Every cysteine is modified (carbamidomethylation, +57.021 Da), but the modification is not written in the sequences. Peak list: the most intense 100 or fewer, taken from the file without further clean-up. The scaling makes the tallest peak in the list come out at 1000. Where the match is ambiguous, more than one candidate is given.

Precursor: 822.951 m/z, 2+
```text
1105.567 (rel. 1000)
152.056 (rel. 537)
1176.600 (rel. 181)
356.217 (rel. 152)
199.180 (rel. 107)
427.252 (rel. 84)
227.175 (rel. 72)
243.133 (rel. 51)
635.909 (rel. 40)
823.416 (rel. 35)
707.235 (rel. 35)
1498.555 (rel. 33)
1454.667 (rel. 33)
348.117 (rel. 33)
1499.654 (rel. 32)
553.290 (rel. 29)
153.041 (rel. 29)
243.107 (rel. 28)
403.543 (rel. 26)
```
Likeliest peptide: LLEIAPAALNSVYDR, probability 90%
Calculated mass: 1643.8883 Da
Share of listed intensity explained: 66%
Backbone bonds with an ion: 4 of 14
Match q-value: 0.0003
Protein: Pre-mRNA-splicing factor CWC22 homolog (let-858, Q17336)
Protein's organism: Caenorhabditis elegans
Ion assignments:
1105.57	y10
553.29	y10++
1176.60	y11 +A
227.18	b2 +LL
356.22	b3 +E
199.18	a2
243.13	LE internal
427.25	LEIA internal

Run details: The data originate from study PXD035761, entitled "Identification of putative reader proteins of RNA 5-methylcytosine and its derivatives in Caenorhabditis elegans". The sample was prepared from Caenorhabditis elegans. Whole-worm lysate pulldown with biotinylated modified RNA baits; TCEP reduction, iodoacetamide alkylation, Lys-C/trypsin digestion, C18 desalting; nano RP-LC (50 cm EASY-Spray C18, 4 h gradient) on Q Exactive, DDA top-15 HCD; MaxQuant, iBAQ. Experimental condition: material: whole worm lysate, RNA bait pulldown; time: gravid adult; medium: NGM plates with E. coli HB101. Protein digestion was performed with trypsin. Spectrometer: Q Exactive. Peaks come from MaxQuant's processed lists, in which most multiply charged fragments are given as 1+.